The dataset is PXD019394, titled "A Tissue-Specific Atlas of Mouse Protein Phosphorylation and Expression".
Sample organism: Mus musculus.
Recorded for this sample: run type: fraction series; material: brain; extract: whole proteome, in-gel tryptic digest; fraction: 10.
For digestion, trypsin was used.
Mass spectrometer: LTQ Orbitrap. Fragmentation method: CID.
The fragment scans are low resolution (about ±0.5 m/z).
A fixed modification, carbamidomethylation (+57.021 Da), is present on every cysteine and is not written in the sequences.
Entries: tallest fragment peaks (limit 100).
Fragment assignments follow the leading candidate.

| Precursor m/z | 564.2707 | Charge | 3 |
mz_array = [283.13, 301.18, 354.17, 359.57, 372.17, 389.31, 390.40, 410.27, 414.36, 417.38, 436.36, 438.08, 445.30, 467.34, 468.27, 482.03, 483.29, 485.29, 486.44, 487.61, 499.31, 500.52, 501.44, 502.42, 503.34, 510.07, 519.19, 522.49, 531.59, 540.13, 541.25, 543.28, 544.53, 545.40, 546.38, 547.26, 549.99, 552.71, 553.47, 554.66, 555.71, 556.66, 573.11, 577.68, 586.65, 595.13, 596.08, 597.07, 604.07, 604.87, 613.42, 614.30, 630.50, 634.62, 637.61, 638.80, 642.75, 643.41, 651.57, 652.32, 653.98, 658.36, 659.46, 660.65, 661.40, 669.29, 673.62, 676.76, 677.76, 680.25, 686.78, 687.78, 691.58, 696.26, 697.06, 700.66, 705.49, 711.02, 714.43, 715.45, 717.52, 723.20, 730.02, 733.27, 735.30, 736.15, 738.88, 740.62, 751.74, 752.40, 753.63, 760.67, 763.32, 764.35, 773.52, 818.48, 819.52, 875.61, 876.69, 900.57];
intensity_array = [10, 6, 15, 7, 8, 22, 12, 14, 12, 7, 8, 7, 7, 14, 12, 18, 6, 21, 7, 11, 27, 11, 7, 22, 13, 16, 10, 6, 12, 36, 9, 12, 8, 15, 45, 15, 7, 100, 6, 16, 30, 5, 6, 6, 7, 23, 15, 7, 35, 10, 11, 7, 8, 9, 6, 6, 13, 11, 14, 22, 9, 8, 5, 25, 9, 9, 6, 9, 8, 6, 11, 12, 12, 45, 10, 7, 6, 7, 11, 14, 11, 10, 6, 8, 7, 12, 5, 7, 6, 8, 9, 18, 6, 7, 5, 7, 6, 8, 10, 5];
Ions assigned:
b4-H2O	283.13
b4	301.18
b5-H2O	354.17
y3	389.31
b6	485.29
b6 M+1	486.44
y4	502.42
y9 2+	540.13
y10 2+	604.07
b7 or y5-NH3	613.42
y5	630.50
y11 2+	660.65
y12 2+	696.26
y6	717.52
y7	818.48
Match: GDGAALQEMTSQINQK [high, 99%]
Mass error: -5.3 ppm
Matched intensity: 22%
Cleavages seen: 9 of 15
Species: Mus musculus
Observed mass: 1689.790 Da